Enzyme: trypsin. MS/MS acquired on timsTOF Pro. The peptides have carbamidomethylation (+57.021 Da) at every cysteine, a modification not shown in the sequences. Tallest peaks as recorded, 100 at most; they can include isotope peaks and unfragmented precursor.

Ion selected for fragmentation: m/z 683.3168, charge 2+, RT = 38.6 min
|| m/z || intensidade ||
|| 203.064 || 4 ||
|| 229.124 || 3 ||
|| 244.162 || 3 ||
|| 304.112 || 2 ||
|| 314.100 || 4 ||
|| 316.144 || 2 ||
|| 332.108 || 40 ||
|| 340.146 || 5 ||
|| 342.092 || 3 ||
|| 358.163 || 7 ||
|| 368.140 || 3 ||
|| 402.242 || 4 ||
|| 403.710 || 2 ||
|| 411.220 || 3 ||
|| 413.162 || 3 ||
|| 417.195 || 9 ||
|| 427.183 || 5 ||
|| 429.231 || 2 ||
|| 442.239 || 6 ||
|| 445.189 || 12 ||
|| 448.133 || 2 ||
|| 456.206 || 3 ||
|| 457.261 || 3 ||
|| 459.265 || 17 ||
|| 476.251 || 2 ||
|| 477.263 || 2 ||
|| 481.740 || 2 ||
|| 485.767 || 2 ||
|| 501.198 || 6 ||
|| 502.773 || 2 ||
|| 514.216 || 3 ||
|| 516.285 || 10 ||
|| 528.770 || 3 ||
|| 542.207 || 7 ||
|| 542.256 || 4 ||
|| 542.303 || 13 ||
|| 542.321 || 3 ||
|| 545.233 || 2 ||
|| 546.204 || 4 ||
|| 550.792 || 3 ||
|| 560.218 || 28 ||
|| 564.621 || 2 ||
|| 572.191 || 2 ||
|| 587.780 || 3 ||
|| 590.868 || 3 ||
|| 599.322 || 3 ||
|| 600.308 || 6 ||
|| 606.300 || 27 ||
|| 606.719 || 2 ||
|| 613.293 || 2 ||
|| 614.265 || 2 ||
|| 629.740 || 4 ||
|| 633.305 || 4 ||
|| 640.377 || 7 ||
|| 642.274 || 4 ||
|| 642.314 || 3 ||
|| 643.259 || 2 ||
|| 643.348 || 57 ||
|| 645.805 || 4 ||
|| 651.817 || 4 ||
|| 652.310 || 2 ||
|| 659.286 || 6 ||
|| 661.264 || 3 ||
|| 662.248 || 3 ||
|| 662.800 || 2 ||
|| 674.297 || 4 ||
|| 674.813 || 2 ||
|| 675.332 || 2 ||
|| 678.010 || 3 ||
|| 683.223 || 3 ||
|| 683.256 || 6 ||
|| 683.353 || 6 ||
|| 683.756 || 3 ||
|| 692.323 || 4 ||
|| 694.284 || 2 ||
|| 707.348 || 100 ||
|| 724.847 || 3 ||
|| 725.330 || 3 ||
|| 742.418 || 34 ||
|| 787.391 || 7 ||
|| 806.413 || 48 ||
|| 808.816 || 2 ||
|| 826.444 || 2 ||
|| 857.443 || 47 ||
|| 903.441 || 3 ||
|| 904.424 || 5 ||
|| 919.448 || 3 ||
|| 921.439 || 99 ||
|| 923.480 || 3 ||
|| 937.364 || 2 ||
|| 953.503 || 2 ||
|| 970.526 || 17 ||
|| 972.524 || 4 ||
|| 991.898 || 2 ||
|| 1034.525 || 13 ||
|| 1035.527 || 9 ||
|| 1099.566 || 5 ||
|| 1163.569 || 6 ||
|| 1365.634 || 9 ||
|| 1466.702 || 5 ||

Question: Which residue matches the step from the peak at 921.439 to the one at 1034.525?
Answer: The gap equals 113.086 and corresponds to leucine or isoleucine (L/I), which has a residue mass of 113.084.

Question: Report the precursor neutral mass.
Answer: 1364.619 Da, the result of (m/z minus 1.00728) times 2.

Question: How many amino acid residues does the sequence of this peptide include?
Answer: Number of residues: 12.

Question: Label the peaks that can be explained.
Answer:
mz,ion
707.348,y6
921.439,y8
643.348,y6-CH4SO
806.413,y7
857.443,y8-CH4SO
332.108,b3
742.418,y7-CH4SO
560.218,b5
606.300,y5
459.265,y4
970.526,y9-CH4SO
1034.525,y9
542.303,y5-CH4SO
445.189,b4
417.195,a4
1035.527,y9 iso1
542.207,b5-H2O
659.286,b6
442.239,y4-NH3
1163.569,y10
904.424,y8-NH3
1099.566,y10-CH4SO
427.183,b4-H2O
203.064,b2
402.242,y3
314.100,b3-H2O
903.441,y8-H2O
403.710,y7 2+
429.231,int(LDVT)
304.112,a3

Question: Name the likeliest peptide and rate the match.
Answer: SDELDVTM(+15.99)GNIR
Chance of being right: 99%
Runners-up: none close